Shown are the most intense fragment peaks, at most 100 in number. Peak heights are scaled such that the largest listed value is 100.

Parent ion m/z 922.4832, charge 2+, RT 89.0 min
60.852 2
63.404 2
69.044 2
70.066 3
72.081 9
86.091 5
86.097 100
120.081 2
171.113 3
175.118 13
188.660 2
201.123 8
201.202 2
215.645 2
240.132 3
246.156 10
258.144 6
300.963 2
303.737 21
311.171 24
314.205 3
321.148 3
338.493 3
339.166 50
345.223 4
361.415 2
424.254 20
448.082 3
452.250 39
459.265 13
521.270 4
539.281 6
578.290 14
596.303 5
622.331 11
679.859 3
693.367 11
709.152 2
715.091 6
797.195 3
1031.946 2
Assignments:
| m/z | ion |
|---|---|
| 86.097 | imm. L/I |
| 339.166 | b3 |
| 452.250 | b4 |
| 311.171 | a3 |
| 424.254 | a4 |
| 578.290 | b6-H2O |
| 175.118 | y1 |
| 459.265 | y4 |
| 693.367 | y6 |
| 622.331 | y5 |
| 246.156 | y2 |
| 72.081 | imm. V |
| 201.123 | int LS |
| 539.281 | b5 |
| 258.144 | int LSG |
| 596.303 | b6 |
| 345.223 | y3 |
| 521.270 | b5-H2O |
| 171.113 | int GL |
| 240.132 | int LSG-H2O |
| 314.205 | int LLS |
Hits: {"[Gln->pyro-Glu]-QNLLSGLLDDVAYNVAR": "confident, 99%"}
Molecular formula: C81H130N22O27
Theoretical neutral mass: 1842.9476 Da
Precursor mass error: +2.3 ppm
Matched intensity: 83%
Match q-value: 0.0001

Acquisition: organism=Fructobacillus tropaeoli. Experimental condition: strain: CRL 2034; material: cell-free extract; medium: MRSf; time: 24 h growth; extract: size-exclusion chromatography selenium peak fraction, trypsin digest. Protease used: trypsin. Fragmentation was carried out by HCD, with Q Exactive HF as the instrument.